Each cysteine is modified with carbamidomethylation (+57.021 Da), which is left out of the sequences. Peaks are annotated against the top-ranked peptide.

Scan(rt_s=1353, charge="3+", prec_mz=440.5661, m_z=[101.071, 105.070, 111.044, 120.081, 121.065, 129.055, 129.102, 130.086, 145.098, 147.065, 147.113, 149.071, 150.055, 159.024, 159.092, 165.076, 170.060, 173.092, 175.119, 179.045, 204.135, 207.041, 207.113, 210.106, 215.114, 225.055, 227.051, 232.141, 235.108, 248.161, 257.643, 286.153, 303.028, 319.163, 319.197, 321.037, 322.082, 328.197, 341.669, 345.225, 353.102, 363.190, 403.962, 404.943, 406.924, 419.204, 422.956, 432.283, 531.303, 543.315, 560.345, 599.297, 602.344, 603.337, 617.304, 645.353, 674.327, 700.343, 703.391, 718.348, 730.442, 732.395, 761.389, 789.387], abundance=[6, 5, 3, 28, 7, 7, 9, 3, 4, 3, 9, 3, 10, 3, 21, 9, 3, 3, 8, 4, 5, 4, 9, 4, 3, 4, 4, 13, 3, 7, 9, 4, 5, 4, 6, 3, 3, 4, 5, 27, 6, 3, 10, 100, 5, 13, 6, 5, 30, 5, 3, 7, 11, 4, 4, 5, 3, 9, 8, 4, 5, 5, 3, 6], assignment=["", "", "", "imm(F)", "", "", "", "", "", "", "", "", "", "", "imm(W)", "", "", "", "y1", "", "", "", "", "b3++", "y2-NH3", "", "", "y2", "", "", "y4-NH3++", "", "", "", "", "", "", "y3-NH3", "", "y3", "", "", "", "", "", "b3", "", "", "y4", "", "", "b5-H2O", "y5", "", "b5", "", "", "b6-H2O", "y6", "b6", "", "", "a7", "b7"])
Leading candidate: FRDPTTAWLGR
Match confidence: very high
Not ruled out: none close
Calculated mass: 1318.6782 Da | Error: -1.3 ppm | Share of listed intensity explained: 39% | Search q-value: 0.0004

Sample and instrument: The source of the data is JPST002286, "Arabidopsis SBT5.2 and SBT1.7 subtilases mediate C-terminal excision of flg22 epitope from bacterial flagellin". Sample details: organism: Arabidopsis thaliana; strain: Columbia; material: native 2D gel piece of submerged culture medium; genotype: wild type; medium: B5 liquid medium with 1% sucrose; extract: in-gel Lys-C/trypsin digest. Protease for the digest: trypsin. Acquisition details: instrument Q Exactive, fragmentation HCD.